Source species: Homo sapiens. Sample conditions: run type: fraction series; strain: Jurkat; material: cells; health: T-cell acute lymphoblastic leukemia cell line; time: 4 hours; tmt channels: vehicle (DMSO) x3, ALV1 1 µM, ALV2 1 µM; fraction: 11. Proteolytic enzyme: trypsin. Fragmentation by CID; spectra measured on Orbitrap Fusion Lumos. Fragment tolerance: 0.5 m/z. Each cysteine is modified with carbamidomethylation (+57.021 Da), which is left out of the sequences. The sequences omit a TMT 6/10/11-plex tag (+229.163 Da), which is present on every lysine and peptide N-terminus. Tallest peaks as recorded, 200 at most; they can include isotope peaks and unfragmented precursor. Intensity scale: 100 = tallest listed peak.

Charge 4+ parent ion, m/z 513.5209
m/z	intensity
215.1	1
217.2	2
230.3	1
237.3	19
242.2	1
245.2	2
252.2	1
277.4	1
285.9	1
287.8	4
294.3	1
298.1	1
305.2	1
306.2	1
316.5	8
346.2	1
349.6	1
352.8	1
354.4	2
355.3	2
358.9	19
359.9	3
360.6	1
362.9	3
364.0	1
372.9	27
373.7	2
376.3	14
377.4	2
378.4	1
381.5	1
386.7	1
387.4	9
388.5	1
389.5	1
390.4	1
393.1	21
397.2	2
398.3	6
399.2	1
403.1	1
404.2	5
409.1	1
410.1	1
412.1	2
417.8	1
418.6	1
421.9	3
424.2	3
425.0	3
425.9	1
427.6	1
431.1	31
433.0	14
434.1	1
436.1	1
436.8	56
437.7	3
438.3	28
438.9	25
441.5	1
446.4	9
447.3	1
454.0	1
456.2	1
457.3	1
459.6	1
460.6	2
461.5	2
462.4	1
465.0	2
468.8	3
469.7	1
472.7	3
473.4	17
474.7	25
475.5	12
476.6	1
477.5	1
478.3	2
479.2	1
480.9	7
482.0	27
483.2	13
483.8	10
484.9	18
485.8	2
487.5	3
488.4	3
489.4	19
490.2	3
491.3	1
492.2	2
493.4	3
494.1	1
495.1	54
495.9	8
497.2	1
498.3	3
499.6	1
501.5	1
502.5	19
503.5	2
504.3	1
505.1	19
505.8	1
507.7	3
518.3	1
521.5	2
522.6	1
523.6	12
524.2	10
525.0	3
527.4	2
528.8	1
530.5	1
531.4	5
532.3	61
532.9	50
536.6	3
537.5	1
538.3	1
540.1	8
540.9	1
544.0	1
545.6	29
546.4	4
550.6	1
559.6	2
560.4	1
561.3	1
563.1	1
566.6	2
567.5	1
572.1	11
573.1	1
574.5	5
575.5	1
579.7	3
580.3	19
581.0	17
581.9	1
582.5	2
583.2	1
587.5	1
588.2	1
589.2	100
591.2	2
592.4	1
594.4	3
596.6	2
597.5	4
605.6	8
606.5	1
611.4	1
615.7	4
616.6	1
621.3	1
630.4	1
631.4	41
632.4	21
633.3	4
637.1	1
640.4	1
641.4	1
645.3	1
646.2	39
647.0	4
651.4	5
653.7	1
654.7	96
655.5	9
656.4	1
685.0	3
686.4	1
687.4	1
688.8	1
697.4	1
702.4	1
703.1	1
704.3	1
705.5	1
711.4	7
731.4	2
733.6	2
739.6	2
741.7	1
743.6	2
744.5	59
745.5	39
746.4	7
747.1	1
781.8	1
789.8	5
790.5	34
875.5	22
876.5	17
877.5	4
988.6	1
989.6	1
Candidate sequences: {"LCAGIMITAS[+79.9663]HNPK": "high, 95%"}
PTMs: phosphorylation on S10
Molecular formula: C80[13C]8H150N21[15N]2O26PS2
Monoisotopic mass: 2050.0510 Da
Precursor error: +1.7 ppm
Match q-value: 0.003
Protein match: Phosphopentomutase (PGM2, Q96G03)
Location: 156-169
Stretches of unproven order: L1-A3, S10-N12
Fragment annotation: 589.2 [y8 2+] | 654.7 [y9 2+] | 532.3 [y7 2+] | 744.5 [b5] | 436.8 [y9 3+] | 495.1 [b7 2+] | 631.4 [b4] | 545.6 [b8 2+] | 482.0 [y6 2+] | 474.7 [y10 3+] | 875.5 [b6] | 632.4 [b4 isotope] | 393.1 [y8 3+] | 237.3 [y2 2+] | 489.4 [precursor-H3PO4 4+] | 473.4 [y2] | 581.0 [b9 2+] | 376.3 [y1] | 572.1 [b9-H2O 2+] | 446.4 [y5 2+] | 540.1 [y8-H3PO4 2+] | 574.5 [b3] | 377.4 [y1 isotope] | 739.6 [y11 2+] | 575.5 [b3 isotope]